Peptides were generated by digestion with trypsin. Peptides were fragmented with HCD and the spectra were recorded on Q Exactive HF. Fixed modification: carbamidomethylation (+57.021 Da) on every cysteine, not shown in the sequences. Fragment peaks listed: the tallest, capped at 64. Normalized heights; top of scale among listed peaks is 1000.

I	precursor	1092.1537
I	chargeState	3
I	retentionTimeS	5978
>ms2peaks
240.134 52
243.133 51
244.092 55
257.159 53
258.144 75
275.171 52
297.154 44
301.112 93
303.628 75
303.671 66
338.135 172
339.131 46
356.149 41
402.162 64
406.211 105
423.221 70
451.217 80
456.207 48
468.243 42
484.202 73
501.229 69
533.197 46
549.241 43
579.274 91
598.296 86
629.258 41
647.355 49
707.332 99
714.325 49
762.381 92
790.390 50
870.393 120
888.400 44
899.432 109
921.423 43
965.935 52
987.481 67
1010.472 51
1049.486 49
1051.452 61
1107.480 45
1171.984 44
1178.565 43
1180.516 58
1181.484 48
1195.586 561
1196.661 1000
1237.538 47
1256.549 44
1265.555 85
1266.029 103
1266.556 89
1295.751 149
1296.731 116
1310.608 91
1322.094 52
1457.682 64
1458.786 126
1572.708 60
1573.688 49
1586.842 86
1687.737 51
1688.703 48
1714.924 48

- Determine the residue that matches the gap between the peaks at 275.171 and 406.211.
  Spacing 131.040 -> methionine (M), residue mass 131.040.

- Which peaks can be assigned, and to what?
  275.171 = y_2 +QK | 406.211 = y_3 +M | 647.355 = y_5 +QL | 762.381 = y_6 +D | 899.432 = y_7 +H | 1195.586 = y_10 +PAQ | 598.296 = y_10 2+ | 1310.608 = y_11 +D | 1457.682 = y_12 +F | 1572.708 = y_13 +D | 1687.737 = y_14 +D | 1051.452 = y_18 2+ | 1265.555 = y_22 2+ | 1322.094 = y_23 2+ +L | 258.144 = b_3 +VTG | 501.229 = b_5 +NE | 257.159 = y_2-H2O | 1010.472 = y_8-NH3 | 1178.565 = y_10-NH3 | 1171.984 = y_20-NH3 2+ | 1256.549 = y_22-H2O 2+ | 240.134 = b_3-H2O | 484.202 = b_5-NH3 | 297.154 = int PAQ | 301.112 = int GNE | 402.162 = int TGNE | 549.241 = int PAQHD

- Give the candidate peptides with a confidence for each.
  1. VTGNEMLGLEEGDLEDDFDPAQHDQLMQK (confidence 99%)

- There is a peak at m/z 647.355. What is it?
  m/z 647.355 is identified as y_5, representing the last 5 residues (QLMQK), charge 1+.

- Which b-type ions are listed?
  b3 and b5.